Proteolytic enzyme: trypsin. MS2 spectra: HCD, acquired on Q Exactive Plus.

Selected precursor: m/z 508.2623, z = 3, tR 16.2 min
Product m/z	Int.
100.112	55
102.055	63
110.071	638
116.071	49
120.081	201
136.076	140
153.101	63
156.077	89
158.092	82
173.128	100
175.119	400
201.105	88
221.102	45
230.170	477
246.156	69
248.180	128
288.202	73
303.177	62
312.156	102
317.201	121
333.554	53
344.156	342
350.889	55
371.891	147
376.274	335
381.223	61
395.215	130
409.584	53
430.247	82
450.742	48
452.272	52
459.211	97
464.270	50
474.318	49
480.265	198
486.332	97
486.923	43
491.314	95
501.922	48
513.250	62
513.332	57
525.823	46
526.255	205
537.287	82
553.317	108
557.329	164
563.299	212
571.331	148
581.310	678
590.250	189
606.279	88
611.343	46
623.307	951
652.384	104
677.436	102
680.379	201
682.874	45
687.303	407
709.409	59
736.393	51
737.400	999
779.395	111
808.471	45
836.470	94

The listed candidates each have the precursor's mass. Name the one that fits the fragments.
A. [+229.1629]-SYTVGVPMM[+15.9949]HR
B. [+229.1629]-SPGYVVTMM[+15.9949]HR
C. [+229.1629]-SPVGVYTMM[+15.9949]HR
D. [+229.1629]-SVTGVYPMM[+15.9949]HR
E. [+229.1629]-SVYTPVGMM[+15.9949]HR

A
b and y ion matches: 11 for A, 4 for B, 5 for C, 7 for D and 5 for E.

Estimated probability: 90%
Runners-up: [+229.1629]-SYTVGVPM[+15.9949]MHR, 5%
Peak labels (first sequence): 110.071: imm(H), 136.076: imm(Y), 158.092: y1-NH3, 175.119: y1, 230.170: intact tag, 312.156: y5-CH4SO^2+, 317.201: b1, 344.156: y5^2+, 395.215: y3-CH4SO, 452.272: a2, 459.211: y3, 480.265: b2, 513.250: y9-H2O^2+, 526.255: y4-CH4SO, 553.317: a3, 563.299: b3-H2O, 581.310: b3, 590.250: y4, 623.307: y5-CH4SO, 652.384: a4, 680.379: b4, 687.303: y5, 709.409: a5, 737.400: b5, 779.395: y7-CH4SO, 808.471: a6, 836.470: b6